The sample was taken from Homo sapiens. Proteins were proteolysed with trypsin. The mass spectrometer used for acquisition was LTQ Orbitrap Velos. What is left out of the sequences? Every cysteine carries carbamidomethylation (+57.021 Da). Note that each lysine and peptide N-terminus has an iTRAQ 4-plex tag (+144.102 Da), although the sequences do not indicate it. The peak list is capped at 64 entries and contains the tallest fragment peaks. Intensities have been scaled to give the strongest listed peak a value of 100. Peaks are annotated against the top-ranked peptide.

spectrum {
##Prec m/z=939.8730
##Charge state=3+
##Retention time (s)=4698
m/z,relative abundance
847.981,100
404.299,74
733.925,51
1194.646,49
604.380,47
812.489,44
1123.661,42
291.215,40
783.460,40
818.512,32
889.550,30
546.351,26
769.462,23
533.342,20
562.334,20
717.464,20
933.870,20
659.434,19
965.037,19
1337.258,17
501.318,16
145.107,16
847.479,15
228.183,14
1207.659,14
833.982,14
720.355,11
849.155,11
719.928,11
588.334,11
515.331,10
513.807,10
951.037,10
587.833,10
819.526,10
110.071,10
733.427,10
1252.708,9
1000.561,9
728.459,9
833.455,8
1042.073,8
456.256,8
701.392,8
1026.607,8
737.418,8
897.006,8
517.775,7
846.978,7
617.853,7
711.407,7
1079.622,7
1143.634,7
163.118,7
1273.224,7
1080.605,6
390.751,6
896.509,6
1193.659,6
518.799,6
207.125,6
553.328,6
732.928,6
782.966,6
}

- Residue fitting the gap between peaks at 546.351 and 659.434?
  It works out to 113.083, which fits leucine or isoleucine (L/I) (residue mass 113.084).

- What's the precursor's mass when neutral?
  2816.597 Da, the result of (m/z minus 1.00728) times 3.

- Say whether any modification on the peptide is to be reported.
  No, none.

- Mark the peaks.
  y1 (291.215), y2 (404.299), y3 (533.342), y4 (604.380), y5 (717.464), y6 (818.512), y7 (889.550), y8 (1026.607), y8^2 (513.807), y9 (1123.661), y9^2 (562.334), y10 (1252.708), y12^2 (812.489), b2 (546.351), b3 (659.434), b6 (1079.622), b7 (1194.646), b8^2 (733.925), b9^2 (783.460), b10^2 (847.981), b11^2 (896.509), b12^2 (965.037), b13^2 (1000.561), b17^2 (1207.659), y3-H2O (515.331), y9-H2O^2 (553.328), y10-H2O^2 (617.853), b14-H2O^2 (1042.073), prec-H2O^3 (933.870), internal LDK (501.318), imm H (110.071), b11^2 isotope (897.006)

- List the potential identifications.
  EKLCFLDKVEPHATIAEIK
Confidence: 0.99

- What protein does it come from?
  Very-long-chain enoyl-CoA reductase (TECR, Q9NZ01), residues 15 to 33.

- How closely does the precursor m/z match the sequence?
  That is an error of +0.5 ppm, since the calculated m/z is 939.8725.